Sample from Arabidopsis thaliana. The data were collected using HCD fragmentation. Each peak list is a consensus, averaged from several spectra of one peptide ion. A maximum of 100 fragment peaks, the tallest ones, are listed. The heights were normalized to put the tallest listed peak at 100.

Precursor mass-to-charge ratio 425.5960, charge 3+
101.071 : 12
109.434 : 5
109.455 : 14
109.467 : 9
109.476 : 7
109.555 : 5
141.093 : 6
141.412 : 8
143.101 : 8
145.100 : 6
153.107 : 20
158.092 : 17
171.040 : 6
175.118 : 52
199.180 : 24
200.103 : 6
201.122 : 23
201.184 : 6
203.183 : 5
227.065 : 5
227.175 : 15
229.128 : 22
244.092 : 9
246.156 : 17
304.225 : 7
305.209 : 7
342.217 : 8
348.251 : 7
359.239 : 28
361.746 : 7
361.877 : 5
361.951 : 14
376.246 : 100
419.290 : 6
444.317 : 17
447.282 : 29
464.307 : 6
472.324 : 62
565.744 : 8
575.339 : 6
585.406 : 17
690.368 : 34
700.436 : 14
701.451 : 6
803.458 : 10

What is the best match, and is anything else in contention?
  [iTRAQ8plex]-AAQDILLAR (prob. 0.99)

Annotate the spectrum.
101.071  immonium Q
158.092  y1-NH3
175.118  y1
199.180  IL-CO internal
200.103  AQ internal
227.175  IL internal
229.128  y2-NH3
244.092  QD internal
246.156  y2
305.209  whole tag
342.217  y3-NH3
348.251  a1
359.239  y3
376.246  b1
419.290  a2
447.282  b2
472.324  y4
575.339  b3
585.406  y5
690.368  b4
700.436  y6
701.451  y6 iso1
803.458  b5

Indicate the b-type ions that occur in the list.
b1, b2, b3, b4 and b5.

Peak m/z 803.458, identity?
The identity of the m/z 803.458 peak is b5: the first 5 residues (AAQDI), charge 1+.

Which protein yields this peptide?
Fructose-bisphosphate aldolase 1, chloroplastic (FBA1, Q9SJU4), residues 359 to 367.